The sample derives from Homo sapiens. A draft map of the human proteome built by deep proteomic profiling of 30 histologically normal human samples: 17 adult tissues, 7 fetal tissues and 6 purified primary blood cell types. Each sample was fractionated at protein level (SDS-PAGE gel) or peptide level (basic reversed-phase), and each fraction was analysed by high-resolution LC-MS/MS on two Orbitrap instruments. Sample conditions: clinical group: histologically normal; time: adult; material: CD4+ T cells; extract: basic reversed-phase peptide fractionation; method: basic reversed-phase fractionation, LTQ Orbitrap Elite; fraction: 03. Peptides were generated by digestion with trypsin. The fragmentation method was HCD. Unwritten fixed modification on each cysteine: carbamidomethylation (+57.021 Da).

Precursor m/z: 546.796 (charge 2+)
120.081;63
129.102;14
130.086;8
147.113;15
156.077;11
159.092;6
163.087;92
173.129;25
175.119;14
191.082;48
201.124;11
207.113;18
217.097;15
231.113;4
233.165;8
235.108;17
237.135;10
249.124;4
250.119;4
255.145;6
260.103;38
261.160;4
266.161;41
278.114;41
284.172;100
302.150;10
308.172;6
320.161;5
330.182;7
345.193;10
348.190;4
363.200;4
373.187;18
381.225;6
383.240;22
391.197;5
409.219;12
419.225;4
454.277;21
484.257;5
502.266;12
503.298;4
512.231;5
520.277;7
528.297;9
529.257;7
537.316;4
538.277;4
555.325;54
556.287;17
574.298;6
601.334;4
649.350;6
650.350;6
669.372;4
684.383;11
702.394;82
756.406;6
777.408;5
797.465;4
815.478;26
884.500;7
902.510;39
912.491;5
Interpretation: (+43.01)-FSLFTAVHK (prob. 0.99)
PTMs: carbamylation on the N-terminus
Theoretical neutral mass: 1091.5764 Da
Share of listed intensity explained: 80%
Protein match: GMP reductase 2 (GMPR2, Q9P2T1)
Protein positions: 70-78
Species: Homo sapiens
Measured neutral mass: 1091.577 Da
Order taken from the database: none
Peak identities: immonium F at 120.081, y(1)-18 at 129.102, y(1)-17 at 130.086, y(1) at 147.113, a(1) at 163.087, internal-SL-28 at 173.129, b(1) at 191.082, internal-SL at 201.124, internal-FT-18 at 231.113, internal-LF-28 at 233.165, internal-VH at 237.135, internal-FT at 249.124, a(2) at 250.119, b(2)-18 at 260.103, internal-LF at 261.160, y(2)-18 at 266.161, b(2) at 278.114, y(2) at 284.172, internal-FTA-18 at 302.150, internal-AVH at 308.172, internal-FTA at 320.161, internal-SLF-18 at 330.182, internal-SLF at 348.190, a(3) at 363.200, b(3)-18 at 373.187, y(3) at 383.240, b(3) at 391.197, internal-TAVH at 409.219, y(4) at 454.277, y(5)-18 at 537.316, parent-17(2+) at 538.277, y(5) at 555.325, y(6)-18 at 684.383, y(6) at 702.394, y(7)-18 at 797.465, y(7) at 815.478, y(8)-18 at 884.500, y(8) at 902.510